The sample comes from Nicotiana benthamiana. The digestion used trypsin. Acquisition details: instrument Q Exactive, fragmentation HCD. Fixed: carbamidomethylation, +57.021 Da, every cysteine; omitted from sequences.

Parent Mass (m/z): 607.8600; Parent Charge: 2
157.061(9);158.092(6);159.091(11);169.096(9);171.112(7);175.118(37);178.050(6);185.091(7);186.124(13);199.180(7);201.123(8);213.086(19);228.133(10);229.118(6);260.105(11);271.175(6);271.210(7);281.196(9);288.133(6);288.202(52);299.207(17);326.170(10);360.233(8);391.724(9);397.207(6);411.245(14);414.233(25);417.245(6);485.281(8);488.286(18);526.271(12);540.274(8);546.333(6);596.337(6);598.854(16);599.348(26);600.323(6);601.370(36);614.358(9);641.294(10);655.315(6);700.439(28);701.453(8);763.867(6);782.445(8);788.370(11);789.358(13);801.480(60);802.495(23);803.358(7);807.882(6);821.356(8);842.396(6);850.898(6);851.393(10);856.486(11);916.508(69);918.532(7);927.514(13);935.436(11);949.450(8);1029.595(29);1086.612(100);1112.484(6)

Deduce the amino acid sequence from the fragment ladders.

From precursor m/z 607.8600 and charge 2+, the neutral mass comes to 1213.705 Da.

Series: y; read from: C-terminus; start: water plus a proton (19.018):
y1 175.118: +156.100 = R
y2 288.202: +113.084 = L/I
y4 488.286: +200.084 = a gap that may be A + E (this step gives no order)
y5 601.370: +113.084 = L/I
y6 700.439: +99.069 = V
y(n) 1086.612: +386.173 = a stretch of undetermined residues
End of the y ladder to MH+: 128.10 = K

From a start of one proton (1.007), the b ions read from the N-terminal end:
b(n) 614.358: +613.351 = a stretch of undetermined residues
b(n) 856.486: +242.128 = a gap that may be E + L/I, or K + N (this step gives no order)
b(n) 927.514: +71.028 = A
Delta (MH+ - H2O - last b): 269.19 = a gap that may be L/I + R (this step gives no order)

Between the cleavages of b 856.486 and y 488.286, by the precursor mass: 129.05 = E

Together the steps give K[386.173]VLEALR, with each open stretch written as its mass. Any L could be I.

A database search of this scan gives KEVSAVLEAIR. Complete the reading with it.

EVSA weighs 386.180, for the gap of 386.173.
Whole peptide: calculated 1213.703 Da, measured 1213.705.

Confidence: 0.99
What each peak is: y1 at 175.118, y2 at 288.202, y4 at 488.286, y5 at 601.370, y6 at 700.439, y10 at 1086.612, b6 at 614.358, b8 at 856.486, b9 at 927.514, y1-NH3 at 158.092, y2-NH3 at 271.175, b6-H2O at 596.337, parent-H2O²⁺ at 598.854, parent-NH3²⁺ at 599.348